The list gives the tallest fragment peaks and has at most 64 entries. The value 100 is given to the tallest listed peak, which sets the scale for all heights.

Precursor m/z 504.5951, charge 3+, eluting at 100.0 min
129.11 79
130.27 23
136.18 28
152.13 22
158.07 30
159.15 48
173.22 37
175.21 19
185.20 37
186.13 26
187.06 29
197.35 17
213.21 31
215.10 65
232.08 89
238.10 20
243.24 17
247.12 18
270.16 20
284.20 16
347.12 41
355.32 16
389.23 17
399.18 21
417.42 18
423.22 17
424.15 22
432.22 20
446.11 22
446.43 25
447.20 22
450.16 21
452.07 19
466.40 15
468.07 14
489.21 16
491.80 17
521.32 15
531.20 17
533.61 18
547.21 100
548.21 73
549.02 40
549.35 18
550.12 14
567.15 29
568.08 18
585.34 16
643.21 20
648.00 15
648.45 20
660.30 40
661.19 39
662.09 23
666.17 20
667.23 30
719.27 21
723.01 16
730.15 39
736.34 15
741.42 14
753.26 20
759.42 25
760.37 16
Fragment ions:
158.07,y1-NH3
159.15,a2
175.21,y1
187.06,b2
232.08,y2
347.12,y3
399.18,b4
446.11,y4
547.21,y5
660.30,y6
753.26,b8
759.42,y7
760.37,y7 isotope
Peptide: DAPDGPTVVLTVDGR
Probability correct: 99%
Mass error: +0.5 ppm; Intensity explained: 29%; Backbone bonds with an ion: 9 of 14; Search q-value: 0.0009; Protein: Coagulation factor XII (F12, Q80YC5); Organism: Mus musculus; Precursor neutral mass: 1510.763 Da

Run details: Sample organism: Mus musculus. The peptides come from proteins digested with trypsin. Fragment masses are of low resolution, good to about 0.5 m/z.